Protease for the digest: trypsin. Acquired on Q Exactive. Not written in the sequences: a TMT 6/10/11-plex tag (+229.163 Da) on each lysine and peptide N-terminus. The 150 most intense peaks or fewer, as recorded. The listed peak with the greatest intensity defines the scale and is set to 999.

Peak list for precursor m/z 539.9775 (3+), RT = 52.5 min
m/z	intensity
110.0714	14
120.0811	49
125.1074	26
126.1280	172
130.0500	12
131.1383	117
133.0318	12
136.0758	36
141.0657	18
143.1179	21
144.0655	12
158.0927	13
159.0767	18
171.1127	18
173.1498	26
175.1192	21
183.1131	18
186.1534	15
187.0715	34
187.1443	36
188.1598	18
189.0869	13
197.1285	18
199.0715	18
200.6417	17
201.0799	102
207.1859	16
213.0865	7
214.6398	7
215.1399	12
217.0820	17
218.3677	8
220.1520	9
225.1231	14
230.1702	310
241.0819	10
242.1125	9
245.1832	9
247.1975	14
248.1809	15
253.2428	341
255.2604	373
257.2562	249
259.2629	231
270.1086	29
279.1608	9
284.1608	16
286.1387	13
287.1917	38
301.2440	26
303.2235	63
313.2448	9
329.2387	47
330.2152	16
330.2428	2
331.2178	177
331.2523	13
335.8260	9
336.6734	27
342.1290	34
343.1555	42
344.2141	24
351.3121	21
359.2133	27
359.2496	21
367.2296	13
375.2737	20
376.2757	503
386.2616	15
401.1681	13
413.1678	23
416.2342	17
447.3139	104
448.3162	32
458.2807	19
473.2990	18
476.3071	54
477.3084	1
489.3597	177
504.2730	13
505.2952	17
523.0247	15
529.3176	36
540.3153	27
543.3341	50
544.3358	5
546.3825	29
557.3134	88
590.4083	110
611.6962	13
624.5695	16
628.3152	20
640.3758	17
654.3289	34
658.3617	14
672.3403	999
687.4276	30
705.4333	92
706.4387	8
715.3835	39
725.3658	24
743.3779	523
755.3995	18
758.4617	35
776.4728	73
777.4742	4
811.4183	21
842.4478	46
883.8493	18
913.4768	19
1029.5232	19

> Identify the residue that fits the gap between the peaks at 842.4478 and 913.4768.
The gap is 71.0290, which matches alanine (A), residue mass 71.0371.

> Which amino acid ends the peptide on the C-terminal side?
Lysine (K).

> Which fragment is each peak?
m/z 376.2757: y1+ +K
m/z 489.3597: y2+ +L
m/z 245.1832: y2++
m/z 590.4083: y3+ +T
m/z 705.4333: y4+ +D
m/z 776.4728: y5+ +A
m/z 331.2178: b1+ +T
m/z 557.3134: b3+ +PE
m/z 672.3403: b4+ +D
m/z 743.3779: b5+ +A
m/z 842.4478: b6+ +V
m/z 913.4768: b7+ +A
m/z 359.2496: y1-NH3+
m/z 287.1917: y3-NH3++
m/z 687.4276: y4-H2O+
m/z 344.2141: y4-H2O++
m/z 758.4617: y5-H2O+
m/z 654.3289: b4-H2O+
m/z 725.3658: b5-H2O+
m/z 303.2235: a1+
m/z 529.3176: a3+
m/z 715.3835: a5+
m/z 143.1179: internal AV-CO
m/z 159.0767: internal DA-CO
m/z 171.1127: internal AV
m/z 187.0715: internal DA
m/z 187.1443: internal TL-CO
m/z 189.0869: internal DT-CO
m/z 197.1285: internal TL-H2O
m/z 199.0715: internal DT-H2O
m/z 215.1399: internal TL
m/z 217.0820: internal DT
m/z 286.1387: internal DAV
m/z 342.1290: internal PED
m/z 413.1678: internal PEDA
m/z 230.1702: tag ion
m/z 126.1280: reporter ion
m/z 131.1383: reporter ion
m/z 706.4387: y4+ iso1
m/z 777.4742: y5+ iso1

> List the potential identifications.
TPEDAVADTLK
Estimated probability: 0.99
Competing matches: -

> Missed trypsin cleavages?
Zero missed sites.

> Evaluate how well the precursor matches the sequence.
By calculation the m/z is 539.9748, which means an error of +4.9 ppm.

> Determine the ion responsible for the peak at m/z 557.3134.
What appears at m/z 557.3134 is b3+, namely the first 3 residues (TPE), charge 1+.